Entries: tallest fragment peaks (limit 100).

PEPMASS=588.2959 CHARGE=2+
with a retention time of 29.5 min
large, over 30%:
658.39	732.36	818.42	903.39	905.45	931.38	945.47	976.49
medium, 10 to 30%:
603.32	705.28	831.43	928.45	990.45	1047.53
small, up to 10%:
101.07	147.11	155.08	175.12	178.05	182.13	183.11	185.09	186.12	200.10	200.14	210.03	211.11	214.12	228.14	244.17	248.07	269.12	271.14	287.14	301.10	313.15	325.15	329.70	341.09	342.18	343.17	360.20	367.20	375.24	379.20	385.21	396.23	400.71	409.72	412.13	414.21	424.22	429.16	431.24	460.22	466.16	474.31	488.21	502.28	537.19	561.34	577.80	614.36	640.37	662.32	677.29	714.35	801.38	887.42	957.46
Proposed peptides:
* GAAASC[Carbamidomethyl]PSVTVR | very strong
Molecular formula: C47H82N16O17S
Theoretical neutral mass: 1174.5765 Da
Precursor error: +0.7 ppm
Share of listed intensity explained: 45%
Backbone bonds with an ion: 9 of 11
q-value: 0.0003
Order not fixed by the main ion series: G1-A2, T10-V11
Annotation: 905.45 [y8] | 658.39 [y6] | 818.42 [y7] | 976.49 [y9] | 1047.53 [y10] | 200.10 [b3] | 640.37 [y6-H2O] | 561.34 [y5] | 175.12 [y1] | 375.24 [y3] | 329.70 [y6++] | 271.14 [b4] | 474.31 [y4] | 185.09 [PS internal] | 385.21 [PSVT internal] | 400.71 [y7-H2O++] | 248.07 [SC[Carbamidomethyl] internal] | 214.12 [AAA internal] | 409.72 [y7++] | 101.07 [a2]

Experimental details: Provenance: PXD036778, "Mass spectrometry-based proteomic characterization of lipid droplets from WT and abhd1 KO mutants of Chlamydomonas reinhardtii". The sample derives from Chlamydomonas reinhardtii. The digest was prepared with trypsin. MS/MS acquired on Q Exactive HF.